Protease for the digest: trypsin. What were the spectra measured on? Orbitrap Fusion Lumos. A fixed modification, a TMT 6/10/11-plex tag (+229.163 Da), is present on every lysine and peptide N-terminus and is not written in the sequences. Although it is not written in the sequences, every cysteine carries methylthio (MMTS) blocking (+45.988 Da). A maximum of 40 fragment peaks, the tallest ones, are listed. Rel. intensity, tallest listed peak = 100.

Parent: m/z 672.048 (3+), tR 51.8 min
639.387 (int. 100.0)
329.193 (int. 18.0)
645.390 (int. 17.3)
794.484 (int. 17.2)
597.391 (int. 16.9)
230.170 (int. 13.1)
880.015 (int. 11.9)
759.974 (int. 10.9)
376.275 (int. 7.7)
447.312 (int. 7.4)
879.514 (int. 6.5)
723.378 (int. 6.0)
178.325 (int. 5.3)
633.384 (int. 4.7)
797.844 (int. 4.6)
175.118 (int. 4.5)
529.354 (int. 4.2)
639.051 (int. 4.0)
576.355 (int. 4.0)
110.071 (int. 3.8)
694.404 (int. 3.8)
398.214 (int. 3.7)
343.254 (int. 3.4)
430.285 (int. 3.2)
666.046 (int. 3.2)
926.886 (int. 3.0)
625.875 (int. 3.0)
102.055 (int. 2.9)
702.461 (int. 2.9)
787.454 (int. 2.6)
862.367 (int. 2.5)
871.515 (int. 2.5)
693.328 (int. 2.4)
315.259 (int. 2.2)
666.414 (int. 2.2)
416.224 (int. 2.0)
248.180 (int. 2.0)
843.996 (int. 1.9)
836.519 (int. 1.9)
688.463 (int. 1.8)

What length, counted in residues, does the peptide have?
14 amino acid residues.

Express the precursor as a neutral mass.
2013.122 Da, from (m/z − 1.00728) × 3.

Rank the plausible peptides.
- LSVHGLKPLDS[Phospho]PGR | very strong

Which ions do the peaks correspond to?
parent-H3PO4 3+ = 639.387; y3 = 329.193; b11-H3PO4 2+ = 794.484; b7 2+ = 597.391; intact tag = 230.170; b10 2+ = 759.974; y7-H3PO4 = 723.378; y1 = 175.118; b3 = 529.354; immonium H = 110.071; y11-H3PO4 2+ = 694.404; y4-H3PO4 = 398.214; b1 = 343.254; b2 = 430.285; parent-H2O 3+ = 666.046; y10-H3PO4 2+ = 625.875; b9 2+ = 702.461; y13-H3PO4 2+ = 787.454; b13-H3PO4 2+ = 871.515; a1 = 315.259; b4 = 666.414; b6 = 836.519

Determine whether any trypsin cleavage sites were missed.
None.

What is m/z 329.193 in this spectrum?
The ion at m/z 329.193 is y3, corresponding to the last 3 residues (PGR), charge 1+.

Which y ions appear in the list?
y1 and y3.